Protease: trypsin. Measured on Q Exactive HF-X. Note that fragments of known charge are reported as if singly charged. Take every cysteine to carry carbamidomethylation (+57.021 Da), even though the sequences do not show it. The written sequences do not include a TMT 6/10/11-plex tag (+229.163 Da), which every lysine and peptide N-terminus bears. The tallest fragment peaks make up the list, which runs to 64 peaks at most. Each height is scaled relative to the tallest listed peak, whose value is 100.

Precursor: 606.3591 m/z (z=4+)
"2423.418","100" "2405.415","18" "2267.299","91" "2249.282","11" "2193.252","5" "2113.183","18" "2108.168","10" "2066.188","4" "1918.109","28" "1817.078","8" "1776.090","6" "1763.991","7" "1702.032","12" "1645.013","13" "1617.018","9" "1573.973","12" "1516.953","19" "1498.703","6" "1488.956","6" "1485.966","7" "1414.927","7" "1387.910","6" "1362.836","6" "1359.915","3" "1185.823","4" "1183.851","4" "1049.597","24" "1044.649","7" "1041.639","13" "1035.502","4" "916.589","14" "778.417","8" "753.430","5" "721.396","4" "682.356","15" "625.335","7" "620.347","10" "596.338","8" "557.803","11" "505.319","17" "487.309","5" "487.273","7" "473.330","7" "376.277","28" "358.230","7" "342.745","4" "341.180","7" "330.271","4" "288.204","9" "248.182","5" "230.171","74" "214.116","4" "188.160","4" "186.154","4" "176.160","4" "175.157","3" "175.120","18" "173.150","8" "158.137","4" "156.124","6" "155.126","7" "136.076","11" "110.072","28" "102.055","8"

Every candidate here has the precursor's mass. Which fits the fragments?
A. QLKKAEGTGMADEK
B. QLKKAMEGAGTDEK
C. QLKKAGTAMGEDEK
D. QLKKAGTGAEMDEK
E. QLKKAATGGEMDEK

The peptide is QLKKAMEGAGTDEK (B). For the b and y ions, the match counts are 6 for A, 13 for B, 9 for C, 7 for D and 7 for E.

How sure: confident, 99%
Peaks accounted for: 230.171 intact tag, 376.277 y_1, 1918.109 b_12, 1516.953 b_7, 505.319 y_2, 1645.013 b_9, 1702.032 b_10, 1573.973 b_8, 620.347 y_3, 1617.018 a_9, 102.055 imm E, 778.417 y_5, 358.230 b_1, 1488.956 a_7, 1387.910 b_6, 487.309 y_2-H2O, 1185.823 b_4, 721.396 y_4, 1359.915 a_6